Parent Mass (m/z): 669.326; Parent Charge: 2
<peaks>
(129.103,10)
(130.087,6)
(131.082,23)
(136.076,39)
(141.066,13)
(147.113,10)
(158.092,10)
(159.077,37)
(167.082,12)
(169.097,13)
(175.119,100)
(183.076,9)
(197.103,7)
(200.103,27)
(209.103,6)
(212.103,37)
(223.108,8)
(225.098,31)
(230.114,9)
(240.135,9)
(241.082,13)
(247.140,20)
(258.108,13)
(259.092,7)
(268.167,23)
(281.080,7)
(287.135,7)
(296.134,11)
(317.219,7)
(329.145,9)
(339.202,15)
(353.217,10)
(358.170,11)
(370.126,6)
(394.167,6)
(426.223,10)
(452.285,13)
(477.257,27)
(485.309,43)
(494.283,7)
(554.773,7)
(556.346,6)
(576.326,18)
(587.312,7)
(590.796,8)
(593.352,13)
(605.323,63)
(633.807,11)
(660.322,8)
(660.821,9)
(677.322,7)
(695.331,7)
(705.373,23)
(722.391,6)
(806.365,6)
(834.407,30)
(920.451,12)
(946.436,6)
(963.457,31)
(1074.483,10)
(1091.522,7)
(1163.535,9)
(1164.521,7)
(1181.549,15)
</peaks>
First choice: ASAQEEEVYRR
ID confidence: 0.99
Other candidates: none
Share of listed intensity explained: 57% | Bond coverage: 9 of 10 | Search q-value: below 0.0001 | Source protein: Plasmid ATP-dependent helicase (PMI2480, B4EWU7) | Residues: 363-373 | Taxon: Proteus mirabilis | Measured neutral mass: 1336.637 Da
Matched peaks:
- 131.082: a2
- 136.076: immonium Y
- 141.066: b2-H2O
- 158.092: y1-NH3
- 159.077: b2
- 175.119: y1
- 200.103: internal AQ
- 212.103: b3-H2O
- 230.114: b3
- 241.082: internal EE-H2O
- 258.108: internal QE
- 259.092: internal EE
- 287.135: internal SAQ
- 329.145: internal AQE
- 358.170: b4
- 426.223: y6 2+
- 477.257: y3-NH3
- 494.283: y3
- 554.773: y8 2+
- 576.326: y4-NH3
- 593.352: y4
- 633.807: y10 2+
- 660.322: parent-H2O 2+
- 660.821: parent-H2O 2+ M+1
- 705.373: y5-NH3
- 722.391: y5
- 834.407: y6-NH3
- 963.457: y7-NH3
- 1091.522: y8-NH3
- 1163.535: b10

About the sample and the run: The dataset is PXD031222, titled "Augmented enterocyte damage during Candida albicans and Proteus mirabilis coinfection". Species listed for the study: Candida albicans and Proteus mirabilis HI4320. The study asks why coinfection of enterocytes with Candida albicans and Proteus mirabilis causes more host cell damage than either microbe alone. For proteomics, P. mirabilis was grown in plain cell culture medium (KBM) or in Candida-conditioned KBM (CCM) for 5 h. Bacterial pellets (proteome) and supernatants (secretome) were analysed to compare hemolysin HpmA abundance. Experimental condition: strain: HI4320; medium: KBM cell culture medium; treatment: none (unconditioned medium); time: 5 h. Digestion of the proteins employed trypsin. The spectra were recorded on Q Exactive HF.